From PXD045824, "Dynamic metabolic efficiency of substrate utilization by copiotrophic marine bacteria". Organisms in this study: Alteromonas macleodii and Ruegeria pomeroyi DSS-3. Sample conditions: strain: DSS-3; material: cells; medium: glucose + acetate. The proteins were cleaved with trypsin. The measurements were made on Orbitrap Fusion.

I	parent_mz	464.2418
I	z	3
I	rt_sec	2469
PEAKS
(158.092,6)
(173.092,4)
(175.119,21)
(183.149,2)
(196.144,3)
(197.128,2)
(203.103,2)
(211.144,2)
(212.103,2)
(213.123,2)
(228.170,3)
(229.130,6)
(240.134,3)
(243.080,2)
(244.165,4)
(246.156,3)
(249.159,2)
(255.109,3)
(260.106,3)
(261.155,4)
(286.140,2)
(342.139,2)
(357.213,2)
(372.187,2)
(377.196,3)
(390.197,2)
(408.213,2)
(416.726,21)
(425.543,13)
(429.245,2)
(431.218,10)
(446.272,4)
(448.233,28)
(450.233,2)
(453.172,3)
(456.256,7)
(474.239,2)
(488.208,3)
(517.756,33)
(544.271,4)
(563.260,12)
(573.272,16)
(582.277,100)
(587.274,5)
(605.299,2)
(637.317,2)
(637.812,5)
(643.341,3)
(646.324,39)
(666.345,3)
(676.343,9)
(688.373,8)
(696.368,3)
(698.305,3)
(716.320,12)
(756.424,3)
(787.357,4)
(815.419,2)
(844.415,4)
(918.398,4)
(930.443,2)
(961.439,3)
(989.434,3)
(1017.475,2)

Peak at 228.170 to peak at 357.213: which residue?
The distance between the peaks is 129.043, which fits the residue mass of glutamate (E), 129.043.

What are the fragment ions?
y1-NH3 158.09
y1 175.12
b2-NH3 211.14
b2 228.17
y2-NH3 229.13
y2 246.16
b3 357.21
y3 377.20
y7-NH3(2+) 408.21
y7(2+) 416.73
y11(3+) 431.22
y4 448.23
RIDA internal 456.26
y8(2+) 474.24
ESDR internal 488.21
y9(2+) 517.76
y5 563.26
y10-H2O(2+) 573.27
y10(2+) 582.28
y11-H2O(2+) 637.32
y11-NH3(2+) 637.81
y11(2+) 646.32
y6 676.34
y7-NH3 815.42
y8-NH3 930.44
y9-NH3 1017.48

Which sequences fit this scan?
#1 VKESDRIDAMAR	very high, 99%